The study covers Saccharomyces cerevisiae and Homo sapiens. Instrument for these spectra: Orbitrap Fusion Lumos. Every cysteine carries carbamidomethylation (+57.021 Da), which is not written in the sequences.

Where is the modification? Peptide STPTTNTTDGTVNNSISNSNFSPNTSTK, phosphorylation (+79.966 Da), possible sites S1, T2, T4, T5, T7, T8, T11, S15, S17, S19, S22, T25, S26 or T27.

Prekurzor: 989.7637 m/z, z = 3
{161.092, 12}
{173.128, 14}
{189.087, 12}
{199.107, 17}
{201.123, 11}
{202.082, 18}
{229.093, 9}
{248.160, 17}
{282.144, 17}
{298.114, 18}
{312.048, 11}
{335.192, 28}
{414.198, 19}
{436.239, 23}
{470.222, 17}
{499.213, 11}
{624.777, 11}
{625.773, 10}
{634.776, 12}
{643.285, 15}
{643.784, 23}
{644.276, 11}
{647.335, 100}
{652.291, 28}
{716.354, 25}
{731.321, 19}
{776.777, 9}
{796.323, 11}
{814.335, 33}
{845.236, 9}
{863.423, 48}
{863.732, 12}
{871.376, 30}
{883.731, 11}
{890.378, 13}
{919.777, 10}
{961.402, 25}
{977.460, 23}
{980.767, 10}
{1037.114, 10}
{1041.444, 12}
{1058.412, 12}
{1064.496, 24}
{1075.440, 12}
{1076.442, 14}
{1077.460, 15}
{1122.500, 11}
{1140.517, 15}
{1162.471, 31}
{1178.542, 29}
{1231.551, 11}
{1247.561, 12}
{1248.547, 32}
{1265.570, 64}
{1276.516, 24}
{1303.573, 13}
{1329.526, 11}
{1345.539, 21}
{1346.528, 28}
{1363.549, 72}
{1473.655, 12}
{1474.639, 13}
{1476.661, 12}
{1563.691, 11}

The site of modification is S22; the peptide is STPTTNTTDGTVNNSISNSNFS[Phospho]PNTSTK. Evidence: y7 at 814.335, y8 at 961.402 and y9 at 1075.440. Fits S22. Does not fit S19. A fit to y4 at 436.239 and y6 at 647.335 is obtained with S22 and not with T25. Modification at S22 explains y3 at 335.192, y4 at 436.239 and y6 at 647.335; modification at S26 does not.

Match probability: 99%
Fragment matches:
* 248.16 = y2
* 335.19 = y3
* 436.24 = y4
* 647.34 = y6
* 814.34 = y7
* 961.40 = y8
* 1075.44 = y9
* 1162.47 = y10
* 1276.52 = y11
* 1363.55 = y12
* 189.09 = b2
* 1077.46 = b11
* 716.35 = y7-H3PO4
* 796.32 = y7-H2O
* 863.42 = y8-H3PO4
* 977.46 = y9-H3PO4
* 1058.41 = y9-NH3
* 1064.50 = y10-H3PO4
* 1178.54 = y11-H3PO4
* 1265.57 = y12-H3PO4
* 1345.54 = y12-H2O
* 1346.53 = y12-NH3
* 470.22 = b5-H2O
* 1473.66 = b15-H2O
* 1474.64 = b15-NH3
* 161.09 = a2
* 173.13 = internal TV-CO
* 199.11 = internal TP
* 201.12 = internal TV
* 202.08 = internal NS
* 229.09 = internal NN
* 414.20 = internal PTTN
* 1076.44 = y9 13C